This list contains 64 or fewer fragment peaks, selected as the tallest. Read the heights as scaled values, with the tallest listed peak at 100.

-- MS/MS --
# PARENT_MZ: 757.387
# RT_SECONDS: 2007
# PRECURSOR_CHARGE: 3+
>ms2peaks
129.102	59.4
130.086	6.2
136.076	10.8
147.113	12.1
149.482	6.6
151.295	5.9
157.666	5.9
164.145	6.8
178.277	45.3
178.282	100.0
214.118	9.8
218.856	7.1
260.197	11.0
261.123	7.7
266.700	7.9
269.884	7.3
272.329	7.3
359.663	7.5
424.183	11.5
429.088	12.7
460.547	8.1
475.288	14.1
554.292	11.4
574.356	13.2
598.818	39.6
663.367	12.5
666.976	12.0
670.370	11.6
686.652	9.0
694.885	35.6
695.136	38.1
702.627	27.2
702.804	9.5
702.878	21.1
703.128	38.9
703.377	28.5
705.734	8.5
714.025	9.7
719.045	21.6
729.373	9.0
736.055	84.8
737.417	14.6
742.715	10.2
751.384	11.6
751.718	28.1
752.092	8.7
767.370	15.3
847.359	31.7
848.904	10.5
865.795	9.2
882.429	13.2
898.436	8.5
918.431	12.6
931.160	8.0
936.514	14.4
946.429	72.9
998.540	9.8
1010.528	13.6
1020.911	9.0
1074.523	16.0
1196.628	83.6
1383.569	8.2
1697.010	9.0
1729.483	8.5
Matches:
- DRLEGM(ox)EVKPYAQYVSQIK (99%)
Theoretical neutral mass: 2269.1413 Da
Share of listed intensity explained: 51%
Bond coverage: 11 of 18
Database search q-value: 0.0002
Species: Bacillus subtilis
Peak labels:
| m/z | ion |
|---|---|
| 147.11 | y1 |
| 260.20 | y2 |
| 475.29 | y4 |
| 574.36 | y5 |
| 737.42 | y6 |
| 936.51 | y8 |
| 1196.63 | y10 |
| 598.82 | y10²⁺ |
| 719.05 | y18³⁺ |
| 359.66 | b6²⁺ |
| 847.36 | b7 |
| 424.18 | b7²⁺ |
| 946.43 | b8 |
| 1074.52 | b9 |
| 767.37 | b13²⁺ |
| 848.90 | b14²⁺ |
| 898.44 | b15²⁺ |
| 129.10 | y1-H2O |
| 130.09 | y1-NH3 |
| 882.43 | b8-CH4SO |
| 1010.53 | b9-CH4SO |
| 918.43 | a8 |
| 736.06 | precursor-CH4SO³⁺ |
| 751.38 | precursor-H2O³⁺ |
| 751.72 | precursor-NH3³⁺ |
| 136.08 | Imm-Y |

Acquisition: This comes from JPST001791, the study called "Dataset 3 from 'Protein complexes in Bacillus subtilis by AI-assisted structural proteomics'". Origin (species): Bacillus subtilis subsp. subtilis str. 168. Sample conditions: strain: 168; material: cells, soluble proteome; treatment: in-cell crosslinking with DSSO; extract: crosslinked peptides enriched by cation exchange and size exclusion chromatography. Digestion enzyme: trypsin. Tandem mass spectra were obtained on Orbitrap Fusion Lumos.